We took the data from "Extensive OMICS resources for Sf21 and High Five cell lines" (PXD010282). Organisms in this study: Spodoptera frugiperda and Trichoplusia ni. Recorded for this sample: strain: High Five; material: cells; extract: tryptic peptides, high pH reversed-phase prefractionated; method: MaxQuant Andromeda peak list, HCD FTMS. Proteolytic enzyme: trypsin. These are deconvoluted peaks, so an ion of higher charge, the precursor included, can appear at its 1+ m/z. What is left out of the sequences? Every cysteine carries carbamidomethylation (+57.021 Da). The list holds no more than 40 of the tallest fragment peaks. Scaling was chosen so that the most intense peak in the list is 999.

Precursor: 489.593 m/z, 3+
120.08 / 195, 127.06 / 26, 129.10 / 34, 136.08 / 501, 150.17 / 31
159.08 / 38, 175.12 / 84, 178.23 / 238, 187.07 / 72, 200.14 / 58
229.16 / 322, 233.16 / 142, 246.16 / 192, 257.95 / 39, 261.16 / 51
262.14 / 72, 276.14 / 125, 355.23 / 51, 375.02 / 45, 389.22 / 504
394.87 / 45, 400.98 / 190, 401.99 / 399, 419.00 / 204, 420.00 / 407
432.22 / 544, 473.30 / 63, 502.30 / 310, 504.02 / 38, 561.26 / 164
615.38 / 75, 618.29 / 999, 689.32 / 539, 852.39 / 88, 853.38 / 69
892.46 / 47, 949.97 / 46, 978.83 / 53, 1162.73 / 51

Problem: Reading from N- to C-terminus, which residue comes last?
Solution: Residue: arginine (R).

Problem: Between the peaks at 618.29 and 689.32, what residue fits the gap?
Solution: The observed gap, 71.03, agrees with the residue mass of alanine (A), 71.04.

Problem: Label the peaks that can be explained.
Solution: y_1 +R = 175.12; y_2 +A = 246.16; y_4 +GE = 432.22; y_5 +E = 561.26; y_6 +G = 618.29; y_7 +A = 689.32; y_8 +Y = 852.39; b_2 +IF = 261.16; b_3 +Q = 389.22; b_4 +L = 502.30; b_5 +L = 615.38; a_2 = 233.16; internal GE-CO = 159.08; internal GE = 187.07; internal FQ = 276.14; internal QLL = 355.23; imm. F = 120.08; imm. Y = 136.08

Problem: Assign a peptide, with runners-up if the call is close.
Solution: IFQLLYAGEGEAR
Match confidence: 99%

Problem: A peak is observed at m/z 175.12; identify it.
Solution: The annotation at m/z 175.12 is y_1, which stands for the last residue (R), charge 1+.